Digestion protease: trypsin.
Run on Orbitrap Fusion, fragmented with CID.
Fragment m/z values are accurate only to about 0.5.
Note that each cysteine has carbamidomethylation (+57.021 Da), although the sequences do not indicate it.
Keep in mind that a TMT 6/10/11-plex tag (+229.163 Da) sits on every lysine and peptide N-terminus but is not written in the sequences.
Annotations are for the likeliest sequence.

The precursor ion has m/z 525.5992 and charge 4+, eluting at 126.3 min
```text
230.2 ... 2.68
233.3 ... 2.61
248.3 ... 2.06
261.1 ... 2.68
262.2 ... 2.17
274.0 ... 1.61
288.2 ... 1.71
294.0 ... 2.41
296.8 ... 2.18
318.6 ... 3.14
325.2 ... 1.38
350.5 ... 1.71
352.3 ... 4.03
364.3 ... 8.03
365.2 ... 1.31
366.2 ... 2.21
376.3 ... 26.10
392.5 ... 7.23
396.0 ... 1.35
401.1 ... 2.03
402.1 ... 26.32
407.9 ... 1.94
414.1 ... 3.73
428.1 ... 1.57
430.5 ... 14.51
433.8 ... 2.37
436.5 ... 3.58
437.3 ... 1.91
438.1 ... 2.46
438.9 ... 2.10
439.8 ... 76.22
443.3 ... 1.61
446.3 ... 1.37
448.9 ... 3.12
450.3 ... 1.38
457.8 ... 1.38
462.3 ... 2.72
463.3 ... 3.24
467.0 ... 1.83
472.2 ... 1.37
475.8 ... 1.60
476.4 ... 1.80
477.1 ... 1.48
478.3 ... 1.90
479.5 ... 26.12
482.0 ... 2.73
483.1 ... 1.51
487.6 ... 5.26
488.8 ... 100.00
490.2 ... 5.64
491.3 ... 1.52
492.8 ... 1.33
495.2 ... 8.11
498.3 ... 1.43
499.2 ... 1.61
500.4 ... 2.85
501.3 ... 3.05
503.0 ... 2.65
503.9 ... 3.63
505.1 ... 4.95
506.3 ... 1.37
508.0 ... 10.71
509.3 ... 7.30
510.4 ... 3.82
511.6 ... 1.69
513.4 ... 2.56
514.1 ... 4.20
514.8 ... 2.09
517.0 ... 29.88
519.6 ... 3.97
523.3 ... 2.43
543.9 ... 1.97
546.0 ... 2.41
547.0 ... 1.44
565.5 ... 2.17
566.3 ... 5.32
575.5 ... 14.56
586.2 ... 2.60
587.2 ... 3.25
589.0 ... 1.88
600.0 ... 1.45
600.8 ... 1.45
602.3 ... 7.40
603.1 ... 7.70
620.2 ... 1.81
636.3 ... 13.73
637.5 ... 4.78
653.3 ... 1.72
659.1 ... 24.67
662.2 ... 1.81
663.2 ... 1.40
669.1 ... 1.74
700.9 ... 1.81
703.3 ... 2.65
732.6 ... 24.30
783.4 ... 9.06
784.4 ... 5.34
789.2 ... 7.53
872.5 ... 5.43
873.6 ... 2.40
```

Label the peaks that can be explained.
| m/z | ion |
|---|---|
| 364.3 | b(6)^3+ |
| 376.3 | y(1) |
| 402.1 | y(8)^3+ or b(7)^3+ |
| 439.8 | b(8)^3+ |
| 488.8 | b(9)^3+ |
| 523.3 | y(2) |
| 575.5 | b(11)^3+ |
| 636.3 | y(3) |
| 637.5 | y(3) isotope |
| 659.1 | b(8)^2+ |
| 732.6 | b(9)^2+ |
| 783.4 | y(4) |
| 784.4 | y(4) isotope |

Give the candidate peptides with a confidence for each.
LKPVHGLIFLFK, 99%

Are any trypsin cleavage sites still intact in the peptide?
No.

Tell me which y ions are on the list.
y1, y2, y3 and y4.

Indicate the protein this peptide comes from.
Ubiquitin carboxyl-terminal hydrolase isozyme L5 (UCHL5, Q9Y5K5), residues 46 to 57.

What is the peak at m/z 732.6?
Assignment for m/z 732.6: b(9)^2+, i.e. the first 9 residues (LKPVHGLIF), charge 2+.